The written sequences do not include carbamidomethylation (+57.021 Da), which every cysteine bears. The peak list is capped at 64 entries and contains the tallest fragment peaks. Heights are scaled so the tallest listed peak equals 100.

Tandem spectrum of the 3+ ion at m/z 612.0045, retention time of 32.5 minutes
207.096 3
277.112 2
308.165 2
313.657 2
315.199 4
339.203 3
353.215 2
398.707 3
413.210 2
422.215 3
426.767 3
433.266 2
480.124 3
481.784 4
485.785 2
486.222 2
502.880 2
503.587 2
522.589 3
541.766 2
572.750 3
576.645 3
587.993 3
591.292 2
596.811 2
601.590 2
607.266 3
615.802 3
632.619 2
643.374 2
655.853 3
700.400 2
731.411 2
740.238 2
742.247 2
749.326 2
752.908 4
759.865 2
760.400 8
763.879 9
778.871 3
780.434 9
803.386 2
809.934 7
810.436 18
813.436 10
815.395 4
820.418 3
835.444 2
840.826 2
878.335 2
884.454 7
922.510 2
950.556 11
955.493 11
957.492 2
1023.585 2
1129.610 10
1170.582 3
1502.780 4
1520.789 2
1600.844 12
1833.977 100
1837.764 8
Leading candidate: SKVGTIGHVAATSFFPSK
ID confidence: 0.90
Mods: none; Calculated mass: 1832.9785 Da; Mass error: +7.2 ppm; Bond coverage: 7 of 17; Precursor neutral mass: 1832.992 Da; Order not fixed by the main ion series: S1-K2, G4-G7, A11-P16, S17-K18
Assignments: b3 = 315.199, b13-NH3++ = 596.811, b7 = 643.374, y15++ = 760.400, b8 = 780.434, y16++ = 809.934, b17-H2O++ = 835.444, y8 = 884.454, b10 = 950.556, y9 = 955.493, y15-NH3 = 1502.780, b16 = 1600.844, prec = 1833.977

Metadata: The sample was taken from Flavobacterium johnsoniae. The peptides result from digestion with trypsin. These spectra were measured on timsTOF Pro.